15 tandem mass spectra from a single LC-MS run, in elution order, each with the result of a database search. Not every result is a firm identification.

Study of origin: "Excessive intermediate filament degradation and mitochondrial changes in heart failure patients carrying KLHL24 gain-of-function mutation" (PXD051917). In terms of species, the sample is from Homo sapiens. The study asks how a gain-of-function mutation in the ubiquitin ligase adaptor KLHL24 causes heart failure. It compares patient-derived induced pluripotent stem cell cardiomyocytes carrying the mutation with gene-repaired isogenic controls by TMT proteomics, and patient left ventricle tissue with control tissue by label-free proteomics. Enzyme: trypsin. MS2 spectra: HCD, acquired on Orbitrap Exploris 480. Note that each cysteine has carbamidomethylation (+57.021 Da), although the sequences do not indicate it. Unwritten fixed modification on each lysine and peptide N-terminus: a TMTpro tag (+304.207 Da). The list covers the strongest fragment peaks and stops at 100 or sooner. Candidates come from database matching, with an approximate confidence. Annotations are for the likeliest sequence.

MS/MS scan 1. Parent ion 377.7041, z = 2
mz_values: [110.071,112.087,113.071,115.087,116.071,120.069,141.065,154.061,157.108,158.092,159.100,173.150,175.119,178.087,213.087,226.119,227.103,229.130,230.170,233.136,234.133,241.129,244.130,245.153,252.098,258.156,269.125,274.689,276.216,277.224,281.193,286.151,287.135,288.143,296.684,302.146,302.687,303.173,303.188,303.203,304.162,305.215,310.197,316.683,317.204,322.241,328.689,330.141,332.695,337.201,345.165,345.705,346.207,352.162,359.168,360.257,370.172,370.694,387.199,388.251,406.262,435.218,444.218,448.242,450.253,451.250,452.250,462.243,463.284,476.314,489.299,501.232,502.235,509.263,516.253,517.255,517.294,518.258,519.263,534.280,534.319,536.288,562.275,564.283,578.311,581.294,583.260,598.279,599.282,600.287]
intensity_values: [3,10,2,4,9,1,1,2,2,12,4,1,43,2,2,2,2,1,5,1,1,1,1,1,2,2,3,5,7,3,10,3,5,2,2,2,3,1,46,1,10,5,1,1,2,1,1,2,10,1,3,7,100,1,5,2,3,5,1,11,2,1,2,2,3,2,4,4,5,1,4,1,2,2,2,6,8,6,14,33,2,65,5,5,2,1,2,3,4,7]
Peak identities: no ion series assigned
Potential peptides: unidentified

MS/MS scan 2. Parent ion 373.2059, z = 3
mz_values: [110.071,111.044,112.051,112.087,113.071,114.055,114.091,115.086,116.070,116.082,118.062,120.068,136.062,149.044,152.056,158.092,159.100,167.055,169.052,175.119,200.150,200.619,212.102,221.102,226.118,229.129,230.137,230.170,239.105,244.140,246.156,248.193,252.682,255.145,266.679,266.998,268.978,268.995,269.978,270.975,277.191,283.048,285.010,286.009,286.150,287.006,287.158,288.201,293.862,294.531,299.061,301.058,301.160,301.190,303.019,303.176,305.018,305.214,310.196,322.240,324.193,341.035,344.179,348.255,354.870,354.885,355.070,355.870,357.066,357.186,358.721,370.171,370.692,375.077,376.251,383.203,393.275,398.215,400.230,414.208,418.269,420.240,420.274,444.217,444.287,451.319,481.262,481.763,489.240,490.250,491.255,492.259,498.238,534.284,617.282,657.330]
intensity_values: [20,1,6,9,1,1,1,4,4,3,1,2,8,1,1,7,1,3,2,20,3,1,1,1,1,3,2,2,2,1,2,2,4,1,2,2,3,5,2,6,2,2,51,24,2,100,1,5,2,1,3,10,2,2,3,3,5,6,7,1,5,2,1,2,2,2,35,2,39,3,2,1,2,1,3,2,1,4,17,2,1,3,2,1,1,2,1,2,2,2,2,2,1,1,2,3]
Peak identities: no ion series assigned
Potential peptides: unassigned

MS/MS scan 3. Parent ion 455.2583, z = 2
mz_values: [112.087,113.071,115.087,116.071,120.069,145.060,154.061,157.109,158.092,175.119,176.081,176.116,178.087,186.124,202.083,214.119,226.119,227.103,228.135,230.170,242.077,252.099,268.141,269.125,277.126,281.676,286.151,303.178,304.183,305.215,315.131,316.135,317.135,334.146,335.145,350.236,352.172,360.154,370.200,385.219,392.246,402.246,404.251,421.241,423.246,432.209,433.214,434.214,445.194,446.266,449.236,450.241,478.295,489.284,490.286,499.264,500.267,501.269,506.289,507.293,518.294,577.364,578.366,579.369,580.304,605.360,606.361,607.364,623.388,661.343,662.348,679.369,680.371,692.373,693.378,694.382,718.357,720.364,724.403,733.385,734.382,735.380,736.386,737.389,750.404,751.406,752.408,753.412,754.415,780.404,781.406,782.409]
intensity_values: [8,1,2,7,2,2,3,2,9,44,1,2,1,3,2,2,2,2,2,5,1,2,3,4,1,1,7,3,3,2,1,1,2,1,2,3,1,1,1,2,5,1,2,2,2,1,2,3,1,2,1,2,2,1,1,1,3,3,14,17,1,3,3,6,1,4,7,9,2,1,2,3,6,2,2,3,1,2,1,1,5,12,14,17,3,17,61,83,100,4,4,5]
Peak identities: no ion series assigned
Potential peptides: not identified

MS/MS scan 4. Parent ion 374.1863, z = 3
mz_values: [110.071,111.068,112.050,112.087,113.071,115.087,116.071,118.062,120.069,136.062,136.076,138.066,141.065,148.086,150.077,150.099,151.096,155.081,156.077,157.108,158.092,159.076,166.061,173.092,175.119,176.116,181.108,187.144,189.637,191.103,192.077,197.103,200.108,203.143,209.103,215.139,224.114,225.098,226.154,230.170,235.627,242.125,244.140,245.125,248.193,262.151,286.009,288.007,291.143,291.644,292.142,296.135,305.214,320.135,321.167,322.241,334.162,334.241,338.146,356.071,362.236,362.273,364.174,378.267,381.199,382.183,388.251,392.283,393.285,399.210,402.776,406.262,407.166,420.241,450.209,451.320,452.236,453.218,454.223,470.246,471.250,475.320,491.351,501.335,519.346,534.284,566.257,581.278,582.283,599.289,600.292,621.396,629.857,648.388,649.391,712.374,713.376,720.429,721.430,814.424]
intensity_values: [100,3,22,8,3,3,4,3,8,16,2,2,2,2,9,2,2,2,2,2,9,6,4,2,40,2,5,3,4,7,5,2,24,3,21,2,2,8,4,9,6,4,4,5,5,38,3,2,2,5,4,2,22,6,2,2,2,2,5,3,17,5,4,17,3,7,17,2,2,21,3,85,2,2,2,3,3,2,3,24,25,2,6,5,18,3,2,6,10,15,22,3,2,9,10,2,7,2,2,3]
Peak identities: no ion series assigned
Potential peptides: unknown
Seems to contain ions of: TIEAHSR/3 at m/z 373.21, with 175.119 y1, 262.151 y2, 399.210 y3, 470.246 y4, 519.346 b2, 599.289 y5, 648.388 b3, 712.374 y6

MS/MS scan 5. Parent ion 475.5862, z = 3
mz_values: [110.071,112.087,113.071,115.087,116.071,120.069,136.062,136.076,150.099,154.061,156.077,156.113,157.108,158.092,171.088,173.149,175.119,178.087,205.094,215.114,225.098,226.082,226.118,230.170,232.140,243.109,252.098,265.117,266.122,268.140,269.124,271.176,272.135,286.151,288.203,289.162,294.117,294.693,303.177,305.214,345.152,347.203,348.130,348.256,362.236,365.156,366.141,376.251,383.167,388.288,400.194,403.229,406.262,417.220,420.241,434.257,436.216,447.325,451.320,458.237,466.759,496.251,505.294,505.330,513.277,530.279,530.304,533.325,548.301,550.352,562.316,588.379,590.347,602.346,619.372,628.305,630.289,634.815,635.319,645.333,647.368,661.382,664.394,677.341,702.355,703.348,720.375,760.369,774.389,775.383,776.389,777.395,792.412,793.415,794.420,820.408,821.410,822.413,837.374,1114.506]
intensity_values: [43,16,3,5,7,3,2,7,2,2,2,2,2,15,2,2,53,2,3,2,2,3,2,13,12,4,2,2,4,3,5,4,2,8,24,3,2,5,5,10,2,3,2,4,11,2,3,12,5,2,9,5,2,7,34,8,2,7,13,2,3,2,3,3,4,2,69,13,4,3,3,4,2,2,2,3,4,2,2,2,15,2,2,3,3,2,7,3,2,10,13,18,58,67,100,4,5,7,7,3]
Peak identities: 451.320 y1, 588.379 y2, 294.693 y2^2, 496.251 y6^2, 434.257 b1, 505.294 b2, 562.316 b3, 837.374 b5, 406.262 a1, 110.071 imm. H, 305.214 whole tag
Potential peptides:
- EAGCDHK, 35%
- anything else, 65%

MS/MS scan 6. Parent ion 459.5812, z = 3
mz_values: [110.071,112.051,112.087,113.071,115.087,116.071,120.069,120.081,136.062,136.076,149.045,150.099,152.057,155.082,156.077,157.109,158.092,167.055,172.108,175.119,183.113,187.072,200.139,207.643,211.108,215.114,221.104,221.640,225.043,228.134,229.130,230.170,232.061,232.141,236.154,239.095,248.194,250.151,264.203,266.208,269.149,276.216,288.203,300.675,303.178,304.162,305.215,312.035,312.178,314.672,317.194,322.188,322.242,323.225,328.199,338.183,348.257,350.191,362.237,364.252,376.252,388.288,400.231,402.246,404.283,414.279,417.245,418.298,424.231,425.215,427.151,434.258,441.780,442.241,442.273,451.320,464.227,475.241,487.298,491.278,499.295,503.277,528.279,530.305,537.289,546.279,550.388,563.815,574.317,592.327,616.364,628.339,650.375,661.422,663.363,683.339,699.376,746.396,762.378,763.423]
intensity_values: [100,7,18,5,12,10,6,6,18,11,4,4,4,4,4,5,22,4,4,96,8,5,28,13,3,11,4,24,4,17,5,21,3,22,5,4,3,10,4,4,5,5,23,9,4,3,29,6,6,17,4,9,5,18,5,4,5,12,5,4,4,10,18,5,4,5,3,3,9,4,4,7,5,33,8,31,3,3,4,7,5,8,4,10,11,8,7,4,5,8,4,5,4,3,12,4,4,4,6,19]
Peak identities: 175.119 y1, 317.194 y3, 464.227 y4, 362.237 b1, 491.278 b2, 592.327 b3, 663.363 b4, 157.109 y1-18, 158.092 y1-17, 229.130 y2-17, 400.231 y4-64, 537.289 y5-64, 650.375 y6-64, 574.317 b3-18, 322.188 ALH internal, 110.071 imm. H, 112.087 imm. R-17, 305.215 whole tag
Potential peptides:
- GETALHM[+15.9949]AAR, 70%
- anything else, 30%

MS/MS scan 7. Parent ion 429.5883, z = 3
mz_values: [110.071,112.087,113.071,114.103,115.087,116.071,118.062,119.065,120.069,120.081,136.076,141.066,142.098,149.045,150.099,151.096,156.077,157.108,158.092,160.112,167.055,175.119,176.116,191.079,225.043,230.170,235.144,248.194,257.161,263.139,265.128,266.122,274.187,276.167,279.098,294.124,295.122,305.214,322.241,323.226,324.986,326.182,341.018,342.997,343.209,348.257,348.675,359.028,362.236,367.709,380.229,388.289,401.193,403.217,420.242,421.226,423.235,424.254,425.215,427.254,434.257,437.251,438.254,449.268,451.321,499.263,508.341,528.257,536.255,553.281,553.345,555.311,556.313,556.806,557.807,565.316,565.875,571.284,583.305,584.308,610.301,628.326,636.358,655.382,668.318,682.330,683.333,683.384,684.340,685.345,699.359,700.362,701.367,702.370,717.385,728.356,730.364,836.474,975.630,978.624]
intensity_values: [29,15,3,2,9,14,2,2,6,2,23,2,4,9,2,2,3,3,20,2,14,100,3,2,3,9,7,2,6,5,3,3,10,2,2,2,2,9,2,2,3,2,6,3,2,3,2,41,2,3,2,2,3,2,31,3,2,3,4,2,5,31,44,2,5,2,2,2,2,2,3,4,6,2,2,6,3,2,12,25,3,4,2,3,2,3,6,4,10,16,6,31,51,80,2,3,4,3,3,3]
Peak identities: 175.119 y1, 343.209 y3, 553.345 y5, 427.254 y8^2, 434.257 b1, 367.709 b4^2, 424.254 b5^2, 157.108 y1-18, 158.092 y1-17, 326.182 y3-17, 423.235 y4-17, 836.474 y8-17, 717.385 b4-17, 112.087 imm. R-17, 305.214 whole tag
Potential peptides:
- EGSRLPPAR, 60%
- anything else, 40%

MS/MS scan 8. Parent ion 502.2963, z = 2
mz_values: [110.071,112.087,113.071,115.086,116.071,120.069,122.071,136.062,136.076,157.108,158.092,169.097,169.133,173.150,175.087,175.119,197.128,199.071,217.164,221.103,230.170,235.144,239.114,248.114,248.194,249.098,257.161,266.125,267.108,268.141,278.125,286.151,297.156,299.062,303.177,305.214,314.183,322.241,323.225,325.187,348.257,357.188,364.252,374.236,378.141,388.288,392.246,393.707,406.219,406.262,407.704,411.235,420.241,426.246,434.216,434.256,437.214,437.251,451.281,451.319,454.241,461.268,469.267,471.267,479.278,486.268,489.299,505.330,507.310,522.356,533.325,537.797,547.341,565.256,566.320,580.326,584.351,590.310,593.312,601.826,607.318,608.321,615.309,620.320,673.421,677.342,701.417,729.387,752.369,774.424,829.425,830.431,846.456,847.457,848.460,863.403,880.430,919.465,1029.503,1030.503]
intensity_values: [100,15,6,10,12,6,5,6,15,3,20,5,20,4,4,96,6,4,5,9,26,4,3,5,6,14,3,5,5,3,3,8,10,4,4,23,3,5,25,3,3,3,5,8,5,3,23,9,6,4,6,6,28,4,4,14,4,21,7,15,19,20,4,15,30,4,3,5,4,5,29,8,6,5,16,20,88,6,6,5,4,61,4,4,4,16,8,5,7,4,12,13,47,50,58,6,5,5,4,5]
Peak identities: no ion series assigned
Potential peptides: unassigned

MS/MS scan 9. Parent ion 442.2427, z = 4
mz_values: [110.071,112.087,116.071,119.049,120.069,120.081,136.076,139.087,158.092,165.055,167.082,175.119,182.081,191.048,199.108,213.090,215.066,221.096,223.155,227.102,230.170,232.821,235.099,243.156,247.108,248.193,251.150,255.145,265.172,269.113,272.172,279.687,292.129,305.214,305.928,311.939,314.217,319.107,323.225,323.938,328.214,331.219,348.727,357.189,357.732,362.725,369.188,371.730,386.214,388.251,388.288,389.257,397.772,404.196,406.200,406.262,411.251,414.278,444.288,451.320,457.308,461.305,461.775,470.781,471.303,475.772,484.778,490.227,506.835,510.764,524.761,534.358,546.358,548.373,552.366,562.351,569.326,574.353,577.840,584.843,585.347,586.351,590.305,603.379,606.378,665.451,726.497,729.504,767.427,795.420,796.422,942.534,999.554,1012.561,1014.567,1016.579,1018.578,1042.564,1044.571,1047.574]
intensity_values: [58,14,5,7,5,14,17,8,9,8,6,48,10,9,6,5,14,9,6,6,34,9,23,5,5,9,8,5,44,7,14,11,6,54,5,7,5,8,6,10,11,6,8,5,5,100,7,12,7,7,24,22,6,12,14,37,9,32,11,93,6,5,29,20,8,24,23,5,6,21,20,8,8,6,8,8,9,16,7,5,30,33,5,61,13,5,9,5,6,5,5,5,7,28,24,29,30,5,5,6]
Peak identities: no ion series assigned
Potential peptides: no confident match

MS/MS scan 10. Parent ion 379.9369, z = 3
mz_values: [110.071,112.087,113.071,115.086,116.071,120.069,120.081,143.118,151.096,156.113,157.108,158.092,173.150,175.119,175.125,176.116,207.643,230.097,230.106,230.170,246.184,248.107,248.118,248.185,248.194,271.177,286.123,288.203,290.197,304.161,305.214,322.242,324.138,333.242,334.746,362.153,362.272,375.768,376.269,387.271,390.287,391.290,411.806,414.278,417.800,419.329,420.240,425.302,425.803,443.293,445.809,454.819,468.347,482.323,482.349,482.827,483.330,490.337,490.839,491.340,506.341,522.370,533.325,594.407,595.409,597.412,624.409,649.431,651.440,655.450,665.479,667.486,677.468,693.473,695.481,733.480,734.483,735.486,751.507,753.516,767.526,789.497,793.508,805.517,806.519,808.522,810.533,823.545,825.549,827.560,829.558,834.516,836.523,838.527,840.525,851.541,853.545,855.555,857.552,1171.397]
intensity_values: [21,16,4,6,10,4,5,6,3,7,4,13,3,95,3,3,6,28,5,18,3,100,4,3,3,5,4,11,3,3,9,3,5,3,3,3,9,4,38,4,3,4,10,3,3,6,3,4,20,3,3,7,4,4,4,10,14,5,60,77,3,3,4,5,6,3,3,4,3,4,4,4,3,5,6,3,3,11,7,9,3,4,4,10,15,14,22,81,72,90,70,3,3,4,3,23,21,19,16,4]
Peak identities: no ion series assigned
Potential peptides: no confident match

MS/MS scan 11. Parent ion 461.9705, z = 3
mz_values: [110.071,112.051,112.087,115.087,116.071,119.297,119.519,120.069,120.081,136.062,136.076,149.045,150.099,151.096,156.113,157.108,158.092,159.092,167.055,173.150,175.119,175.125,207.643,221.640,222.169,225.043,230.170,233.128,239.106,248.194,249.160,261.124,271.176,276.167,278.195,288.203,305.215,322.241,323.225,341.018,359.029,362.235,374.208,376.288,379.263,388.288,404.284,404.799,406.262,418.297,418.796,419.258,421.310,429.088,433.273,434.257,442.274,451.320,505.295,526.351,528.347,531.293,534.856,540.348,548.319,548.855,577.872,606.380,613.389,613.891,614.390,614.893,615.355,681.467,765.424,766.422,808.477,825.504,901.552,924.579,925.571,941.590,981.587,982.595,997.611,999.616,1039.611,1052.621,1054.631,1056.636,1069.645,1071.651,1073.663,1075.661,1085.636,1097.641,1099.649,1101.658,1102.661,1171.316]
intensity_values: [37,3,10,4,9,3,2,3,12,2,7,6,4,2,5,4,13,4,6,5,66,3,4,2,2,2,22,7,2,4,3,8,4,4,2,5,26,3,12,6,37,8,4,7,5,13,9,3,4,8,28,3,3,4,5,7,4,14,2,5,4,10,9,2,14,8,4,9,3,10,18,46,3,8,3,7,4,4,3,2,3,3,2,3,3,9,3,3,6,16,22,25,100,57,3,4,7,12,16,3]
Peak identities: no ion series assigned
Potential peptides: no peptide assigned

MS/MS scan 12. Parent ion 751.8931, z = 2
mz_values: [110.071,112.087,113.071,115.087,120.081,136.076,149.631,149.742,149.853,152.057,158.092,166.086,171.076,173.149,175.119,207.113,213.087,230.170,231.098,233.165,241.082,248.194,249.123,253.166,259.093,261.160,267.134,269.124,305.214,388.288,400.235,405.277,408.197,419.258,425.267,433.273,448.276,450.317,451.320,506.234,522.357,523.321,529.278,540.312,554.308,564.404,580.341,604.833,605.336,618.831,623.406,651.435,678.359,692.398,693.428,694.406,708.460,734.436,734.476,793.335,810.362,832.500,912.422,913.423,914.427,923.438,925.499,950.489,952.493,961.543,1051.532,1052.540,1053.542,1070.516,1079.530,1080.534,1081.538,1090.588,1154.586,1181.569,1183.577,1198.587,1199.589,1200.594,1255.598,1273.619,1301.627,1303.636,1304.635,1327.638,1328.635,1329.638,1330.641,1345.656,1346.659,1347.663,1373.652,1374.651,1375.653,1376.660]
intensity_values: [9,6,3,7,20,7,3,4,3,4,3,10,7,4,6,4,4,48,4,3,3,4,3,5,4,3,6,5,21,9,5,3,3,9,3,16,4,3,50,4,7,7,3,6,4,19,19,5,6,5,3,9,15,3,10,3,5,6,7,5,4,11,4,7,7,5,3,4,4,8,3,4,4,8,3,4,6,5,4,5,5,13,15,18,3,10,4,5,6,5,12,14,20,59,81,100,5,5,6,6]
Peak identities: no ion series assigned
Potential peptides: not identified

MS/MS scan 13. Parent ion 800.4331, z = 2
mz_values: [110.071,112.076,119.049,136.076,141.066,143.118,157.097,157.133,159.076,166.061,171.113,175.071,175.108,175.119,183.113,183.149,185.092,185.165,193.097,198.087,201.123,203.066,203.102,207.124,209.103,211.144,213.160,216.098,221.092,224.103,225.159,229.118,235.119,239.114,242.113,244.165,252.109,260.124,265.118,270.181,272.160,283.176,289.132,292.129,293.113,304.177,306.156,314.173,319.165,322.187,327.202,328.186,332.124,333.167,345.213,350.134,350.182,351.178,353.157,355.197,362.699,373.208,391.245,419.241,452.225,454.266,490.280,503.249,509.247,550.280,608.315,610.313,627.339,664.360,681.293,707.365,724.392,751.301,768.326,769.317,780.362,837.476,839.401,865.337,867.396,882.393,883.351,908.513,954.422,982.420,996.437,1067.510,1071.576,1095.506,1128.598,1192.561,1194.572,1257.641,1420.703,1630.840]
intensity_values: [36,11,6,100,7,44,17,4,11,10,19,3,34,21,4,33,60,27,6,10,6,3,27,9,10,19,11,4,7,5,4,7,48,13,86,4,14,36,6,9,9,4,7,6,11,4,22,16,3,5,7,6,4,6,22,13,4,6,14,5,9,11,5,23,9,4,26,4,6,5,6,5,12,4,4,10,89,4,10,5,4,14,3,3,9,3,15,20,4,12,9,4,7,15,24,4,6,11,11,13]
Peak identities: no ion series assigned
Potential peptides: not identified

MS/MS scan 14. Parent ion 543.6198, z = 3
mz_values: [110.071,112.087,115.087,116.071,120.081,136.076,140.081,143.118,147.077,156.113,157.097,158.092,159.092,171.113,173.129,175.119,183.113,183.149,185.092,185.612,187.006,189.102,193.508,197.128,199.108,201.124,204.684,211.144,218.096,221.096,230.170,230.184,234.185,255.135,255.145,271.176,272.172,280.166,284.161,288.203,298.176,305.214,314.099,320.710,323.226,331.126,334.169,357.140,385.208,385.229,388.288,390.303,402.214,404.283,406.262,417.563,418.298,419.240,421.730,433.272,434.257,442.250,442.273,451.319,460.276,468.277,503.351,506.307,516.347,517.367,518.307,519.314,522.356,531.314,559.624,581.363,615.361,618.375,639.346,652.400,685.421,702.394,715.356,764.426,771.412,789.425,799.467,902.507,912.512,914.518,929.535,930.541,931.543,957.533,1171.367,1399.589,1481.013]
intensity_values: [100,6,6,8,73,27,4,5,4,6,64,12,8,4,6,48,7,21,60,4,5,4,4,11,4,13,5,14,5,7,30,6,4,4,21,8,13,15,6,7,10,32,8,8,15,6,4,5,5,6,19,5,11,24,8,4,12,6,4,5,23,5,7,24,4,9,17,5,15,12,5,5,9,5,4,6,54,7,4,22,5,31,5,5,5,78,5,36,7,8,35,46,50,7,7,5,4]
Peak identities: no ion series assigned
Potential peptides: no reliable match

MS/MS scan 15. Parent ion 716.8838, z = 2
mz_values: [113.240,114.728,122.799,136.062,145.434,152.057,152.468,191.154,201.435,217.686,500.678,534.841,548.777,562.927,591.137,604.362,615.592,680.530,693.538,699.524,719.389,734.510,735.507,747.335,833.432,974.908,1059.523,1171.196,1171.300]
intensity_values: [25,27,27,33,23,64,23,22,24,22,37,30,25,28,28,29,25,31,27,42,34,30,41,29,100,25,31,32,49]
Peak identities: no ion series assigned
Potential peptides: unknown